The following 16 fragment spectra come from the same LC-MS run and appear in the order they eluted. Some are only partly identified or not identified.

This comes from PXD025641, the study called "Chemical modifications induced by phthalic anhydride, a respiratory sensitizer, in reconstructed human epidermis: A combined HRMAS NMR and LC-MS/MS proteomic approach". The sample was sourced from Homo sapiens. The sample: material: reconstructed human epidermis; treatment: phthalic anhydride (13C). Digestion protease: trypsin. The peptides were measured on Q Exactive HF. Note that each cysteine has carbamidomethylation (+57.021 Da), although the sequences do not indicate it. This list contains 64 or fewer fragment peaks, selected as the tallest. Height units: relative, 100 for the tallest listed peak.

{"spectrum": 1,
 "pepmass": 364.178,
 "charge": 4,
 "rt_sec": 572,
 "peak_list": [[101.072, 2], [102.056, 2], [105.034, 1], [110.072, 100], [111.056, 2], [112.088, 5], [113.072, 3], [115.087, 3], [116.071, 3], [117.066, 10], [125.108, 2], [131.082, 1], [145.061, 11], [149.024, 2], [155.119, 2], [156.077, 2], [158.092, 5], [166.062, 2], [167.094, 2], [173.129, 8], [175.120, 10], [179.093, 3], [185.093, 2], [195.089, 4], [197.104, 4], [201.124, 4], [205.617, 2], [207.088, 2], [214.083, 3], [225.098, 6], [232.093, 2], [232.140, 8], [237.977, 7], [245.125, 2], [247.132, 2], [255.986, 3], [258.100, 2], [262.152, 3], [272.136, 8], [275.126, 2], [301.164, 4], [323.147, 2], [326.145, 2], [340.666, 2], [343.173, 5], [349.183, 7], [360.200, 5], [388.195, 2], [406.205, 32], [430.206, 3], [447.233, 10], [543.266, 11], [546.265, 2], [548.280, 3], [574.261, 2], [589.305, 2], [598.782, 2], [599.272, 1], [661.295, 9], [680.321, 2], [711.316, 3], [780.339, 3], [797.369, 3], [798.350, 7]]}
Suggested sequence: LSGSASRN(deam)HHGSSR 0.60 or LSGSASR(cit)NHHGSSR 0.35
Localization is not certain.
Interpreted peaks for the first candidate: imm(H) at 110.072; imm(R-NH3) at 112.088; int SG-CO at 117.066; int SG at 145.061; y1-NH3 at 158.092; int HG-CO at 167.094; a2 at 173.129; y1 at 175.120; int HG at 195.089; b2 at 201.124; int SGS-H2O at 214.083; int SGS at 232.093; y2-NH3 at 245.125; int HH-CO at 247.132; y2 at 262.152; y5^2 at 272.136; int HH at 275.126; y6^2 at 340.666; y3 at 349.183; y4-H2O at 388.195; y4 at 406.205; int ASRN(deam) at 430.206; y5 at 543.266; y10-H2O^2 at 546.265; y11^2 at 598.782; y6 at 680.321

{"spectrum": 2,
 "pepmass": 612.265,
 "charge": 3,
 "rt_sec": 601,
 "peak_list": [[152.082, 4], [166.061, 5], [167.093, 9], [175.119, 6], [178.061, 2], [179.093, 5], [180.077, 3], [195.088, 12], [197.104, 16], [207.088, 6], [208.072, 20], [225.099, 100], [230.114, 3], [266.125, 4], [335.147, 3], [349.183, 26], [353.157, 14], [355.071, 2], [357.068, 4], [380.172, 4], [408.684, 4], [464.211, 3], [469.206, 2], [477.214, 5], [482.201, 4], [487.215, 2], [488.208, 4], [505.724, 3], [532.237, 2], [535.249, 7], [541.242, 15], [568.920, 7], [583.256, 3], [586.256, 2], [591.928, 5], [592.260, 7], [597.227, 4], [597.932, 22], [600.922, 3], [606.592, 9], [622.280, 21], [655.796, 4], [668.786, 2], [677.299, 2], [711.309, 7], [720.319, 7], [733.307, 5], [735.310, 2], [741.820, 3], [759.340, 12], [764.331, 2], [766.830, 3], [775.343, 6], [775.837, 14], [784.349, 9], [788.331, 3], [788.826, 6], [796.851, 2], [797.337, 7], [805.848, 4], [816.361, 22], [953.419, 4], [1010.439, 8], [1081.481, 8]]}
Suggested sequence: SHQEDR(cit)AGHGHSADSSR 0.90
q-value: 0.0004
Interpreted peaks: int GH-CO at 167.093; y1 at 175.119; int GH at 195.088; a2 at 197.104; b2-H2O at 207.088; b2 at 225.099; int HQ at 266.125; b3-H2O at 335.147; y3 at 349.183; b3 at 353.157; y7^2 at 380.172; y8^2 at 408.684; y4 at 464.211; y9^2 at 477.214; b4 at 482.201; y10^2 at 505.724; y11-H2O^2 at 532.237; y5 at 535.249; y11^2 at 541.242; y16^3 at 583.256; b5 at 597.227; p-NH3^3 at 606.592; y6 at 622.280; y13-NH3^2 at 668.786; y13^2 at 677.299; y14-NH3^2 at 733.307; y14^2 at 741.820; y7 at 759.340; y15-H2O^2 at 796.851; y15-NH3^2 at 797.337; y15^2 at 805.848; y8 at 816.361; y9 at 953.419; y10 at 1010.439; y11 at 1081.481

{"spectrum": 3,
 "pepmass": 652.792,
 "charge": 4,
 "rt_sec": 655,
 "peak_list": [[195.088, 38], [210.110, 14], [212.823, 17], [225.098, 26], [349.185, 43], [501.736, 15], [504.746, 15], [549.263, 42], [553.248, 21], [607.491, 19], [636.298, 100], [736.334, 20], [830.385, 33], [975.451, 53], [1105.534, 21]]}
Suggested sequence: DGSRHPTSHHEDRAGHGHSAESSR selected as M+1 0.90
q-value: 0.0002
Interpreted peaks: int GH at 195.088; int SH at 225.098; y3 at 349.185; y5 at 549.263; b5 at 553.248; y6 at 636.298; y8 at 830.385; b9 at 975.451

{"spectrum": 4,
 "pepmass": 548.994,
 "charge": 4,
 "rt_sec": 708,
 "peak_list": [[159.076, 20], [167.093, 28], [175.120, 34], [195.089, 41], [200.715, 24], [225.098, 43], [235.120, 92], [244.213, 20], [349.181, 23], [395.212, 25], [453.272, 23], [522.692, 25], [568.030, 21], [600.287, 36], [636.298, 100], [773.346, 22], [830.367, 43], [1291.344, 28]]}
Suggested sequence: HPTSHHEDRAGHGHSAESSR selected as M+1 0.90
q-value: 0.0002
Interpreted peaks: int SA at 159.076; int GH-CO at 167.093; y1 at 175.120; int GH at 195.089; int SH at 225.098; b2 at 235.120; y3 at 349.181; y6 at 636.298; y7 at 773.346; y8 at 830.367

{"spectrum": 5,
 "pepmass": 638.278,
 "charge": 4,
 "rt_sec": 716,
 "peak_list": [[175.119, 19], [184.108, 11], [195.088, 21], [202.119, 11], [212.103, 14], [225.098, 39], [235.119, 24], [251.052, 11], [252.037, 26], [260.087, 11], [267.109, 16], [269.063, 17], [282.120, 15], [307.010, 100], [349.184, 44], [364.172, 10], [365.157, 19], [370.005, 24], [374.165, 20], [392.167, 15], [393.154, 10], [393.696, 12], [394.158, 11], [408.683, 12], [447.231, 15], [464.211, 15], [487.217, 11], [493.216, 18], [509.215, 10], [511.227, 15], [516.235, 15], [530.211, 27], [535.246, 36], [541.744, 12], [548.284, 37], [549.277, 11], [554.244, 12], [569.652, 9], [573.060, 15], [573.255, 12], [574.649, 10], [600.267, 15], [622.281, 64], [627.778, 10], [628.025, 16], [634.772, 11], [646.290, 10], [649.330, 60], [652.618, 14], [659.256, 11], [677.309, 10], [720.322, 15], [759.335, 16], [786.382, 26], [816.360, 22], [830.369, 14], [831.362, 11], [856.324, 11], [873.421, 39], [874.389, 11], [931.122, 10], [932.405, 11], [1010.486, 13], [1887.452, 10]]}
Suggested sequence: DGSRHPGSHHEDRAGHGHSADSSR selected as M+1 0.90
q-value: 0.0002
Interpreted peaks: y1 at 175.119; b3 at 260.087; y3 at 349.184; y8^2 at 408.683; y4 at 464.211; y5 at 535.246; y6 at 622.281; y7 at 759.335; y8 at 816.360

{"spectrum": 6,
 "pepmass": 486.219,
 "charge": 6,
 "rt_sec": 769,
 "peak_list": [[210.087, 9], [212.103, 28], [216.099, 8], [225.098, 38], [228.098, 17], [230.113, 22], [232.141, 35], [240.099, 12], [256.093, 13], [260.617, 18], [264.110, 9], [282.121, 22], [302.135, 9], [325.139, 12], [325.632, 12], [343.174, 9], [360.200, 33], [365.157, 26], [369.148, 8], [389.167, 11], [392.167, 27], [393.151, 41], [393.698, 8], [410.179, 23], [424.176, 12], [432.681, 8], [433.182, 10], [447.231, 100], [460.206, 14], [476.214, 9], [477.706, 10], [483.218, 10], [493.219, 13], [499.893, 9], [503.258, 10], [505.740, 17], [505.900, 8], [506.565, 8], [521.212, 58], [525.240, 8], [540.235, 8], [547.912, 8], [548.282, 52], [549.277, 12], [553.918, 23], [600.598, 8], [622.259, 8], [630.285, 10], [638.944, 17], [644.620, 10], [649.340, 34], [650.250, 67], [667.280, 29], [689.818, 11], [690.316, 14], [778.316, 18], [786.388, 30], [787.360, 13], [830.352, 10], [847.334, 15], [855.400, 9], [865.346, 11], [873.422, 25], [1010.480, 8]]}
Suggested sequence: QGSHQEQSVDRSGHSGSHHSHTTSQGR selected as M+1 0.50 or QGSHQEQ(deam)SVDRSGHSGSHHSHTTSQGR 0.35
The extra dalton could be deamidation or an isotope peak.
Interpreted peaks for the first candidate: int QS at 216.099; int SH at 225.098; y2 at 232.141; b3-NH3 at 256.093; b5-H2O^2 at 260.617; int GSH-H2O at 264.110; int GSH at 282.121; int SVD at 302.135; b6-H2O^2 at 325.139; b6-NH3^2 at 325.632; y3-NH3 at 343.174; y3 at 360.200; b7-H2O^2 at 389.167; b4-H2O at 392.167; b4-NH3 at 393.151; y7^2 at 393.698; b4 at 410.179; b8-H2O^2 at 432.681; b8-NH3^2 at 433.182; y4 at 447.231; p-NH3^6 at 483.218; y9^2 at 505.740; y14^3 at 505.900; b5-NH3 at 521.212; y5 at 548.282; y16^3 at 553.918; b6-NH3 at 650.250; b6 at 667.280; y13^2 at 689.818; y13^2 13C at 690.316; b7-NH3 at 778.316; y7 at 786.388; y8-H2O at 855.400; b8-NH3 at 865.346; y8 at 873.422; y9 at 1010.480

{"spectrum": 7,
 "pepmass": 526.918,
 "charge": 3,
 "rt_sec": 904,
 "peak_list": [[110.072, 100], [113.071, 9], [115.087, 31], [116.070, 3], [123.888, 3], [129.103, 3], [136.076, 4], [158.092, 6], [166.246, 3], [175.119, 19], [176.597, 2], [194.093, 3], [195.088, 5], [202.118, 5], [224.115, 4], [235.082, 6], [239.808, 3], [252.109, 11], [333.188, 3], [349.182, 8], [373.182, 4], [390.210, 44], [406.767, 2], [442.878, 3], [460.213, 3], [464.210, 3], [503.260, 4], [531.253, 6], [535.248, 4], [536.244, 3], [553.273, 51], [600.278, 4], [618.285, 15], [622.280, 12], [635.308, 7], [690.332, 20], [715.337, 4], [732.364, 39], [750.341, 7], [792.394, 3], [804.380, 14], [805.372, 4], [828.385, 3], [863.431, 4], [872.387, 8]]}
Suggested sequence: RSESASRN(deam)HYGSAR 0.90
Interpreted peaks: imm(H) at 110.072; imm(Y) at 136.076; y1-NH3 at 158.092; y1 at 175.119; y3 at 333.188; b3 at 373.182; y4 at 390.210; b4 at 460.213; a5 at 503.260; b5 at 531.253; y5-NH3 at 536.244; y5 at 553.273; b6-H2O at 600.278; b6 at 618.285; y6 at 690.332; b8-NH3 at 872.387

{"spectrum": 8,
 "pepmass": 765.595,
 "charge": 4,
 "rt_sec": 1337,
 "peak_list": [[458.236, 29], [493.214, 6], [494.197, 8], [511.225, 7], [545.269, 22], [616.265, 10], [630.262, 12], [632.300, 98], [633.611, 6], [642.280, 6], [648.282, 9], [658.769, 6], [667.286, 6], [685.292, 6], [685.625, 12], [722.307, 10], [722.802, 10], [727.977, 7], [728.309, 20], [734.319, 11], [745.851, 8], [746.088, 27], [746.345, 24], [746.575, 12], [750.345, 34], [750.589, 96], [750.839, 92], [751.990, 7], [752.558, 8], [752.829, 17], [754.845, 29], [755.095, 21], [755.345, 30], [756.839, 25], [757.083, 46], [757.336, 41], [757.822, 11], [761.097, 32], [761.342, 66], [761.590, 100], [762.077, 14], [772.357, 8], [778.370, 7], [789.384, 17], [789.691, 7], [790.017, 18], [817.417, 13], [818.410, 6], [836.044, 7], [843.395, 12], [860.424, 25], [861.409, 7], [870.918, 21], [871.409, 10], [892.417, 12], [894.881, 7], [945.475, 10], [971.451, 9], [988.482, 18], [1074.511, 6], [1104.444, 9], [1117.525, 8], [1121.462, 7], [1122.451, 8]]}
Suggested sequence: QSGTHHTESSSHGQAVSSHEQAR(cit)SSPGER 0.40
Interpreted peaks: y4 at 458.236; b5-H2O at 493.214; b5-NH3 at 494.197; b5 at 511.225; y5 at 545.269; y6 at 632.300; b6 at 648.282; b13-NH3^2 at 658.769; b13^2 at 667.286; b14-H2O^2 at 722.307; b14-NH3^2 at 722.802; b15-H2O^2 at 757.822; p-H2O^4 at 761.097; p-NH3^4 at 761.342; p-NH3^4 13C at 761.590; y7-NH3 at 772.357; y7 at 789.384; y8-NH3 at 843.395; y8 at 860.424; y17^2 at 892.417; b18-NH3^2 at 894.881; y9-NH3 at 971.451; y9 at 988.482; y10 at 1117.525; b11-H2O at 1121.462; b11-NH3 at 1122.451

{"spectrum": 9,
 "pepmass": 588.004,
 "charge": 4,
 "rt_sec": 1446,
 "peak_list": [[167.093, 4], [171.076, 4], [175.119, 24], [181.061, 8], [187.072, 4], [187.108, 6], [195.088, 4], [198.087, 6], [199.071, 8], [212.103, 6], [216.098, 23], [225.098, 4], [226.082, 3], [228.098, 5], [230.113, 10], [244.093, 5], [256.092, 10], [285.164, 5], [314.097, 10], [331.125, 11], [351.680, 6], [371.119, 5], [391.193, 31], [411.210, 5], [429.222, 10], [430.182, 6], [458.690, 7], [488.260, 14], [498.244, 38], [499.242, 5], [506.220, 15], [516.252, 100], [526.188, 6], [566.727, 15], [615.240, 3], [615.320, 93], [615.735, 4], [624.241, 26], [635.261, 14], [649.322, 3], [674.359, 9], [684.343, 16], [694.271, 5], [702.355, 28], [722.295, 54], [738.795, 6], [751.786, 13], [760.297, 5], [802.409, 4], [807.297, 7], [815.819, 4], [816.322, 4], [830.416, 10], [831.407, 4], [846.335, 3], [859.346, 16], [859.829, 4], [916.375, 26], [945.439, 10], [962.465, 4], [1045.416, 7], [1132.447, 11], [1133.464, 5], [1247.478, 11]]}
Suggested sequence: RQGSSVSQDR(cit)DSEGHSEDSER 0.90
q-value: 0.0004
Interpreted peaks: int GH-CO at 167.093; y1 at 175.119; int EG at 187.072; int SV at 187.108; int GH at 195.088; int SQ-H2O at 198.087; int SQ at 216.098; int HS at 225.098; int QD at 244.093; b2 at 285.164; int SQD at 331.125; b7^2 at 351.680; y3 at 391.193; b4-H2O at 411.210; b4 at 429.222; y7^2 at 430.182; y8^2 at 458.690; a5 at 488.260; b5-H2O at 498.244; y4 at 506.220; b5 at 516.252; y10^2 at 566.727; y11-H2O^2 at 615.240; b6 at 615.320; y11-NH3^2 at 615.735; y11^2 at 624.241; y5 at 635.261; a7 at 674.359; b7-H2O at 684.343; y12-NH3^2 at 694.271; b7 at 702.355; y6 at 722.295; y13-NH3^2 at 751.786; y13^2 at 760.297; y14-NH3^2 at 815.819; y14-NH3^2 13C at 816.322; b8 at 830.416; y7 at 859.346; y8 at 916.375; b9 at 945.439; y9 at 1045.416; y10 at 1132.447; y11 at 1247.478

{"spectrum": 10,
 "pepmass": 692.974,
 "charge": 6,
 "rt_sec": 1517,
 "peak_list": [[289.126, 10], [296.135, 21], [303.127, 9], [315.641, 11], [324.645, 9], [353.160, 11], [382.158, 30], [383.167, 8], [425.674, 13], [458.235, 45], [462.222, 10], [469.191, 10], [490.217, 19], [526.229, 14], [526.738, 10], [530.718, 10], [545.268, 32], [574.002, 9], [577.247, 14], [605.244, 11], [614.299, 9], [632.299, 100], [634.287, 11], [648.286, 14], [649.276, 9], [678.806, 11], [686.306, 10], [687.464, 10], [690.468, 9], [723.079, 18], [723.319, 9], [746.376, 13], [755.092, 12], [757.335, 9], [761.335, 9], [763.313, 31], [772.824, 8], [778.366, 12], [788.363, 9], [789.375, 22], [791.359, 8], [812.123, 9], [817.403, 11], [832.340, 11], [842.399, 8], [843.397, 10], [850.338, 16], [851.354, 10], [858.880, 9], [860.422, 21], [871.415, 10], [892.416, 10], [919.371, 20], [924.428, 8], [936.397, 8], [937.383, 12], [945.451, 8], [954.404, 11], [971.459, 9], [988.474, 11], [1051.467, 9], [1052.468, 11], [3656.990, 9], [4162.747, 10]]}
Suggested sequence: ASHGHSADSSRQSGTHHTESSSHGQAVSSHEQ(deam)ARSSPGER selected as M+1 0.85 or ASHGHSADSSRQSGTHHTESSSHGQ(deam)AVSSHEQARSSPGER selected as M+1 0.05
Interpreted peaks for the first candidate: b6^2 at 289.126; b3 at 296.135; b7-H2O^2 at 315.641; b7^2 at 324.645; b4 at 353.160; b8^2 at 382.158; int SGTH at 383.167; b9^2 at 425.674; y4 at 458.235; a5 at 462.222; b10^2 at 469.191; b5 at 490.217; y5 at 545.268; b6 at 577.247; y6-H2O at 614.299; y6 at 632.299; b7 at 648.286; b8 at 763.313; y15-NH3^2 at 791.359; b9-H2O at 832.340; y8-NH3 at 842.399; y8-NH3 13C at 843.397; b9 at 850.338; y17^2 at 892.416; b10-H2O at 919.371; b10 at 937.383; y9-NH3 at 971.459; y9 at 988.474

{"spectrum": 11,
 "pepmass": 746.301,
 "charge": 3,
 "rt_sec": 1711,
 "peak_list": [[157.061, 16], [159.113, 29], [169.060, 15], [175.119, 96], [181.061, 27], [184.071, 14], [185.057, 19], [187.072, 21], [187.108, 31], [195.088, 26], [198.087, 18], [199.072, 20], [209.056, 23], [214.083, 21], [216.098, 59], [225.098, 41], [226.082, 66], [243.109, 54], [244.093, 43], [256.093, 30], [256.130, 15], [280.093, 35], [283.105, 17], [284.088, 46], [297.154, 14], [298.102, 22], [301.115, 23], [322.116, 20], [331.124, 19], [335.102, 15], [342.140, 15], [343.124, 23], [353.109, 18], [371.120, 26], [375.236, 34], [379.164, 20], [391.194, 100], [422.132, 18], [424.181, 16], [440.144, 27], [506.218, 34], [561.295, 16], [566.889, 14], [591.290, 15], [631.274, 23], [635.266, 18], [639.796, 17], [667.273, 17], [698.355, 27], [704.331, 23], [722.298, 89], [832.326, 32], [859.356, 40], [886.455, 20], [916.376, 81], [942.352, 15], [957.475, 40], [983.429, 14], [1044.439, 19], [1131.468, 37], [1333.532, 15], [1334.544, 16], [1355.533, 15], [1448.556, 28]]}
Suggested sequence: N(deam)QGSSVSQDSDSQGHSEDSER 0.30 or NQ(deam)GSSVSQDSDSQGHSEDSER 0.15 or NQGSSVSQDSDSQGHSEDSER selected as M+1 0.10
Interpreted peaks for the first candidate: int SV-CO at 159.113; y1 at 175.119; int SV at 187.108; int GH at 195.088; a2 at 216.098; int HS at 225.098; b2-H2O at 226.082; b2 at 244.093; b3-H2O at 283.105; b3-NH3 at 284.088; b3 at 301.115; int SQD at 331.124; b4-NH3 at 371.120; y3 at 391.194; y4 at 506.218; y5 at 635.266; y12^2 at 667.273; y6 at 722.298; y15^2 at 832.326; y7 at 859.356; y8 at 916.376; y9 at 1044.439; y10 at 1131.468; y12 at 1333.532; y12 13C at 1334.544; y13 at 1448.556

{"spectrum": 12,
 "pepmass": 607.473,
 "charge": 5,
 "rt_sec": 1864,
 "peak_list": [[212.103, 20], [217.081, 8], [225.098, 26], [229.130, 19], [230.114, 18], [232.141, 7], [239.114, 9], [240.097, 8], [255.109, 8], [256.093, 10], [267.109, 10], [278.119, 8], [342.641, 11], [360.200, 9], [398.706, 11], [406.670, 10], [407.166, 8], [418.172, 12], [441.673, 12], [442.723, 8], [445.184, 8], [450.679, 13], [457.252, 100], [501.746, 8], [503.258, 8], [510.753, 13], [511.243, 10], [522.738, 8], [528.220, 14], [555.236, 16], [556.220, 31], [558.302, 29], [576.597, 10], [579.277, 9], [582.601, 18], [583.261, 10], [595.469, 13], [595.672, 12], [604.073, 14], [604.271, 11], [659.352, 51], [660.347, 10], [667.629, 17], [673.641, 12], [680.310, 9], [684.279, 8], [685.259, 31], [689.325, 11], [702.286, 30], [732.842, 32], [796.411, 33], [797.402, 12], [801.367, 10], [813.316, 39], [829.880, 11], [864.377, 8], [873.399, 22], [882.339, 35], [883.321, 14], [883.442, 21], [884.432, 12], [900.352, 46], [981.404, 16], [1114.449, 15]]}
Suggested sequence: QGSYHEQSVDRSGHSGYHHSHTTPQGR selected as M+1 0.85 or QGSYHEQ(deam)SVDRSGHSGYHHSHTTPQGR 0.15
The extra dalton could be deamidation or an isotope peak.
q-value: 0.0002
Interpreted peaks for the first candidate: int HS at 225.098; y4^2 at 229.130; y2 at 232.141; int HT at 239.114; b3-H2O at 255.109; b3-NH3 at 256.093; int HE at 267.109; b5-H2O^2 at 278.119; b6-H2O^2 at 342.641; y3 at 360.200; y7^2 at 398.706; b7-H2O^2 at 406.670; b7-NH3^2 at 407.166; b4-H2O at 418.172; int GSYH at 445.184; b8-NH3^2 at 450.679; y4 at 457.252; y9-H2O^2 at 501.746; y9^2 at 510.753; b5-H2O at 555.236; b5-NH3 at 556.220; y5 at 558.302; y10^2 at 579.277; y16^3 at 582.601; y6 at 659.352; b6-H2O at 684.279; b6-NH3 at 685.259; y12^2 at 689.325; b6 at 702.286; y13^2 at 732.842; y7 at 796.411; y14^2 at 801.367; b7-NH3 at 813.316; y15^2 at 829.880; y16^2 at 873.399; y8 at 883.442; b8-NH3 at 900.352; b10-NH3 at 1114.449

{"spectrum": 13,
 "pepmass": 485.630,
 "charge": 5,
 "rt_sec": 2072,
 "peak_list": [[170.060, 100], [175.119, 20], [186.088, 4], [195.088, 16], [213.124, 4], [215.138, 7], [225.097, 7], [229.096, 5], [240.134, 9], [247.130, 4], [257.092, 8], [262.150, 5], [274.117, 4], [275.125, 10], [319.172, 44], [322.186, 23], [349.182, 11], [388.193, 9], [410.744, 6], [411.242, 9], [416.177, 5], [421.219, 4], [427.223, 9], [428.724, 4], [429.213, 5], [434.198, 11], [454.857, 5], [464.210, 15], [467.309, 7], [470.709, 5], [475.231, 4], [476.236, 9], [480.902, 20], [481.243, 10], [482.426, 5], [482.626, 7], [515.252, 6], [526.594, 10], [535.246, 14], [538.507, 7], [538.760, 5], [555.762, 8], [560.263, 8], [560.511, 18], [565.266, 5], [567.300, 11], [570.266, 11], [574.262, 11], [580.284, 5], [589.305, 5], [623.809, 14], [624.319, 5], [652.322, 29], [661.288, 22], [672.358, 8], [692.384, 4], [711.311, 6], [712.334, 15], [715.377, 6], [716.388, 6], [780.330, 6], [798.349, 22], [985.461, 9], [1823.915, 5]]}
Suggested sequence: WSGSASRN(deam)HHGSAQEQLRDGSR 0.75 or WSGSASRNHHGSAQEQLRDGSR selected as M+1 0.15
The extra dalton could be deamidation or an isotope peak.
Interpreted peaks for the first candidate: y1 at 175.119; y2 at 262.150; b2 at 274.117; y3 at 319.172; int SAQE at 416.177; y4 at 434.198; y13^3 at 480.902; y14^3 at 526.594; y11^2 at 623.809; y12^2 at 652.322; y13-NH3^2 at 712.334

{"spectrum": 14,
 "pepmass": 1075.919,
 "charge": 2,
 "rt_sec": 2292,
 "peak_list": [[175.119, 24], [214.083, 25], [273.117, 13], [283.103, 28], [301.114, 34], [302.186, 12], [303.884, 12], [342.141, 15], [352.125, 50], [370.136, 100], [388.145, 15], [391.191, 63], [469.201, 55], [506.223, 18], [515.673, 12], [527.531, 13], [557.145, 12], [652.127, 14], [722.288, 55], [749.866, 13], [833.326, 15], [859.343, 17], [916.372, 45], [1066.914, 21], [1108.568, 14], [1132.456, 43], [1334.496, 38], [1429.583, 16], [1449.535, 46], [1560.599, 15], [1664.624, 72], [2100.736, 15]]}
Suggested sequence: (fo)-QGSSVSQDSDSEGHSEDSER 0.90
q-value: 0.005
Interpreted peaks: y1 at 175.119; b2 at 214.083; a3 at 273.117; b3-H2O at 283.103; b3 at 301.114; b4-H2O at 370.136; b4 at 388.145; y3 at 391.191; b5-H2O at 469.201; y4 at 506.223; y6 at 722.288; y7 at 859.343; y8 at 916.372; p-H2O^2 at 1066.914; y10 at 1132.456; y12 at 1334.496; y13 at 1449.535; y14-NH3 at 1560.599; y15 at 1664.624

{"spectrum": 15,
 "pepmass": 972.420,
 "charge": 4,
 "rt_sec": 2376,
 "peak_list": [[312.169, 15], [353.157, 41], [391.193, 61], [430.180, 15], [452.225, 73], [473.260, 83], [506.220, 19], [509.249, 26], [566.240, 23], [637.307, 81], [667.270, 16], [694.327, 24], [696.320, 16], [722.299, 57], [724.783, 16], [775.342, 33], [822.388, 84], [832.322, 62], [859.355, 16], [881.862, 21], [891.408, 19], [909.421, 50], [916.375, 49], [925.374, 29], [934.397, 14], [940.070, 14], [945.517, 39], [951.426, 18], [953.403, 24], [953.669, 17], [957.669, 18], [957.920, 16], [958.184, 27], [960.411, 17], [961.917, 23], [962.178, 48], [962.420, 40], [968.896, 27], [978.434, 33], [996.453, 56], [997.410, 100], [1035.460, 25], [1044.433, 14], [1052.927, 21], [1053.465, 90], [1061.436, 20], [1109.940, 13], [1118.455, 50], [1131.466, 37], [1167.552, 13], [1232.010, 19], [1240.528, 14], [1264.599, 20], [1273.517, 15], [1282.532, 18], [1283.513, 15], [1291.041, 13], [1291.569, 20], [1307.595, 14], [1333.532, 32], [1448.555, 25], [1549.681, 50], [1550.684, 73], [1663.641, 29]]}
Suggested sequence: HSQVGQGQSSGPRTSRN(deam)QGSSVSQDSDSQGHSEDSER 0.70 or HSQVGQGQSSGPRTSRNQGSSVSQDSDSQGHSEDSER selected as M+1 0.10 or HSQVGQGQSSGPRTSRNQ(deam)GSSVSQDSDSQGHSEDSER 0.05
The extra dalton could be deamidation or an isotope peak.
Interpreted peaks for the first candidate: b3 at 353.157; y3 at 391.193; y7^2 at 430.180; b4 at 452.225; y4 at 506.220; b5 at 509.249; y10^2 at 566.240; b6 at 637.307; y12^2 at 667.270; b7 at 694.327; y6 at 722.299; y13^2 at 724.783; b8 at 822.388; y15^2 at 832.322; y7 at 859.355; y16^2 at 881.862; b9-H2O at 891.408; b9 at 909.421; y8 at 916.375; y17^2 at 925.374; y18^2 at 968.896; b10-H2O at 978.434; b10 at 996.453; y19^2 at 997.410; b11-H2O at 1035.460; y9 at 1044.433; y20-NH3^2 at 1052.927; b11 at 1053.465; y20^2 at 1061.436; y21-H2O^2 at 1109.940; y10 at 1131.466; y23-NH3^2 at 1232.010; y23^2 at 1240.528; y24-NH3^2 at 1282.532; y24^2 at 1291.041; y12 at 1333.532; y13 at 1448.555; y15 at 1663.641

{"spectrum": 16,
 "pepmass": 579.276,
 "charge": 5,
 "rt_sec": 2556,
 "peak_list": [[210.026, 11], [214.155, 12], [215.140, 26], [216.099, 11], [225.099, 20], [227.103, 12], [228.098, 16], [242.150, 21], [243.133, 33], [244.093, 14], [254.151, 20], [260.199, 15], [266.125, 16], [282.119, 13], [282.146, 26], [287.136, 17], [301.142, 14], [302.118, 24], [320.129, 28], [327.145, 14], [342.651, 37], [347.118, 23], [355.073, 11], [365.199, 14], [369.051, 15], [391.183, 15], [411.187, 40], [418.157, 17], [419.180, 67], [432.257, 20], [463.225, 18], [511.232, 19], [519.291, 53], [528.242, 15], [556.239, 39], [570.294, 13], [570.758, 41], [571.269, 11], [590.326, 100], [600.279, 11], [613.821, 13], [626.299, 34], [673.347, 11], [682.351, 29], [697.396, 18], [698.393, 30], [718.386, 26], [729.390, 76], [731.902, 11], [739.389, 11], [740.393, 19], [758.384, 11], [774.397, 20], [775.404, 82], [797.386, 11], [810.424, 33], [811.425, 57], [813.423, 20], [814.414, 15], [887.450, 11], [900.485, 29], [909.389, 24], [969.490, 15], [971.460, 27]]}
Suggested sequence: HGSHHQLQSADSSRHSGIGHGQASSAVR selected as M+1 0.60 or HGSHHQLQ(deam)SADSSRHSGIGHGQASSAVR 0.25
The extra dalton could be deamidation or an isotope peak.
Interpreted peaks for the first candidate: b3 at 282.119; int QSA at 287.136; b6^2 at 342.651; a4 at 391.183; b4 at 419.180; y4 at 432.257; b8^2 at 463.225; y5 at 519.291; a5 at 528.242; b5 at 556.239; y12^2 at 570.294; y6 at 590.326; y13^2 at 613.821; y14-H2O^2 at 673.347; y14^2 at 682.351; y7 at 718.386; y8-NH3 at 758.384; y8 at 775.404; b7 at 797.386; y10 at 969.490